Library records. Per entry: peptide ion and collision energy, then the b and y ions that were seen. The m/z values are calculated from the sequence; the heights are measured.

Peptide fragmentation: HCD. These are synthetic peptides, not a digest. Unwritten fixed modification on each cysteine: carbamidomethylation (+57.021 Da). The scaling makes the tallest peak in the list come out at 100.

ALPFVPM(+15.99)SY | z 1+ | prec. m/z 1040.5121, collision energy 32
185.128 1 <b2>, 269.113 2 <y2>, 282.181 8 <b3>,
416.149 7 <y3>, 429.250 9 <b4>, 513.201 100 <y4>,
528.318 7 <b5>, 612.270 5 <y5>, 856.391 6 <y7>

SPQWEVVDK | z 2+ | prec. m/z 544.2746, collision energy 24
147.113 10 <y1>, 185.092 26 <b2>, 262.140 23 <y2>,
313.151 10 <b3>, 361.208 18 <y3>, 452.232 28 <y7++>,
460.277 14 <y4>, 499.230 9 <b4>, 500.759 100 <y8++>,
589.319 27 <y5>, 628.273 7 <b5>, 727.341 9 <b6>,
775.398 61 <y6>, 826.409 7 <b7>, 903.457 39 <y7>,
941.436 6 <b8>, 1000.510 2 <y8>

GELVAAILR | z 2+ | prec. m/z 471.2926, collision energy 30
175.119 6 <y1>, 187.071 34 <b2>, 288.203 4 <y2>,
300.155 36 <b3>, 399.224 3 <b4>, 401.287 7 <y3>,
472.324 24 <y4>, 543.361 100 <y5>, 642.430 54 <y6>,
755.514 24 <y7>

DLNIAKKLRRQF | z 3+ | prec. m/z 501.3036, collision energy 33
166.086 13 <y1>, 229.118 16 <b2>, 343.161 10 <b3>,
424.267 3 <y6++>, 488.314 7 <y7++>, 523.833 50 <y8++>,
580.375 34 <y9++>, 637.396 100 <y10++>, 693.938 2 <y11++>

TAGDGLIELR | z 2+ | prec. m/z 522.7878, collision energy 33
173.092 38 <b2>, 175.119 24 <y1>, 230.114 7 <b3>,
288.203 17 <y2>, 345.140 6 <b4>, 417.246 15 <y3>,
530.330 31 <y4>, 643.414 8 <y5>, 700.435 42 <y6>,
815.462 15 <y7>, 872.484 100 <y8>, 943.521 11 <y9>

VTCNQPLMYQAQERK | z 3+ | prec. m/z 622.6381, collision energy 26
147.113 8 <y1>, 201.123 22 <b2>, 303.214 3 <y2>,
432.257 1 <y3>, 461.741 4 <y7++>, 475.197 3 <b4>,
527.261 5 <y8++>, 560.315 3 <y4>, 583.803 2 <y9++>,
603.255 7 <b5>, 631.352 7 <y5>, 632.329 65 <y10++>,
696.359 12 <y11++>, 753.380 45 <y12++>, 759.411 5 <y6>,
813.392 2 <b7>, 833.395 100 <y13++>, 883.919 46 <y14++>,
922.474 9 <y7>, 1053.515 6 <y8>, 1263.651 12 <y10>

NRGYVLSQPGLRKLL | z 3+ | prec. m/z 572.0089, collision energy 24
352.198 33 <b6++>, 395.714 17 <b7++>, 398.774 100 <y7++>,
590.305 50 <b5>, 703.389 33 <b6>, 796.540 100 <y7>,
918.479 33 <b8>

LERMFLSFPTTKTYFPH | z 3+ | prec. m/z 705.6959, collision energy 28
156.077 90 <y1>, 253.130 91 <y2>, 395.718 3 <b6++>,
396.706 5 <y6++>, 399.235 3 <b3>, 400.198 7 <y3>,
439.234 9 <b7++>, 447.229 10 <y7++>, 512.768 7 <b8++>,
546.280 84 <y9++>, 563.261 7 <y4>, 619.814 17 <y10++>,
663.330 7 <y11++>, 664.309 24 <y5>, 677.344 17 <b5>,
776.913 10 <b13++>, 790.428 19 <b6>, 792.404 16 <y6>,
793.406 7 <y13++>, 858.445 16 <b14++>, 858.926 10 <y14++>,
877.460 50 <b7>, 893.452 24 <y7>, 931.979 22 <b15++>,
980.505 7 <b16++>, 994.499 19 <y8>, 1024.528 100 <b8>,
1091.552 38 <y9>, 1222.629 9 <b10>, 1323.677 7 <b11>,
1325.652 3 <y11>

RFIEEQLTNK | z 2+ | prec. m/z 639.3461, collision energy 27
147.113 46 <y1>, 261.156 100 <y2>, 304.177 5 <b2>,
338.177 6 <b5++>, 362.203 69 <y3>, 402.206 16 <b6++>,
417.261 18 <b3>, 458.748 10 <b7++>, 475.287 17 <y4>,
509.272 26 <b8++>, 546.303 36 <b4>, 566.293 2 <b9++>,
603.346 16 <y5>, 675.346 47 <b5>, 732.389 12 <y6>,
803.405 76 <b6>, 861.431 6 <y7>, 916.489 81 <b7>,
974.515 7 <y8>, 1017.536 75 <b8>, 1121.584 7 <y9>,
1131.579 43 <b9>

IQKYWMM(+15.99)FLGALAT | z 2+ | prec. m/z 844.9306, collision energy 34
120.066 25 <y1>, 191.103 31 <y2>, 242.150 100 <b2>,
370.245 11 <b3>, 499.235 13 <b7++>, 533.308 25 <b4>,
572.770 13 <b8++>, 657.822 11 <b10++>, 693.341 10 <b11++>,
719.388 12 <b5>, 850.428 9 <b6>, 997.463 16 <b7>,
1144.532 32 <b8>, 1257.616 12 <b9>, 1314.637 5 <b10>,
1385.674 19 <b11>